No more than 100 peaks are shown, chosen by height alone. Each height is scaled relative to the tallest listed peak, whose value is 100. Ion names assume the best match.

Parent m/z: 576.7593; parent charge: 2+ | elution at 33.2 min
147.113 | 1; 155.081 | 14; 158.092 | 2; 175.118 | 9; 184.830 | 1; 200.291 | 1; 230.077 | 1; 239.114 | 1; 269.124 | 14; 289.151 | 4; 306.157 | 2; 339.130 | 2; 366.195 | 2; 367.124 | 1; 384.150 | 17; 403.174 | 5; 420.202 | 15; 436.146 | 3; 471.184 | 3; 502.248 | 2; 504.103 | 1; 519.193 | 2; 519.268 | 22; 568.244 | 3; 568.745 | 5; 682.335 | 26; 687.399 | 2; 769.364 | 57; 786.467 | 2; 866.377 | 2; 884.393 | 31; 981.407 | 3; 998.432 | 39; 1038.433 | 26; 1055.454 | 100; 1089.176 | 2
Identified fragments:
175.12 → y1+ +R
306.16 → y2+ +M
420.20 → y3+ +N
519.27 → y4+ +V
682.34 → y5+ +Y
769.36 → y6+ +S
884.39 → y7+ +D
998.43 → y8+ +N
1055.45 → y9+ +G
155.08 → b2+ +PG
269.12 → b3+ +N
384.15 → b4+ +D
471.18 → b5+ +S
158.09 → y1-NH3+
403.17 → y3-NH3+
502.25 → y4-NH3+
866.38 → y7-H2O+
981.41 → y8-NH3+
1038.43 → y9-NH3+
367.12 → b4-NH3+
568.24 → precursor-NH3++
230.08 → internal-ND
Peptide: PGNDSYVNMR (99%)
PTMs: none; Theoretical neutral mass: 1151.5030 Da; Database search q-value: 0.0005; Order not fixed by the main ion series: none

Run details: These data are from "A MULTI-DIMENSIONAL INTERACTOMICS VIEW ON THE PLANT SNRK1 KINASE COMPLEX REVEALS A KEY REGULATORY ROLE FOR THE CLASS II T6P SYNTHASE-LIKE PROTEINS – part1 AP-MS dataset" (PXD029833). Organism(s): Arabidopsis thaliana. The peptides result from digestion with trypsin.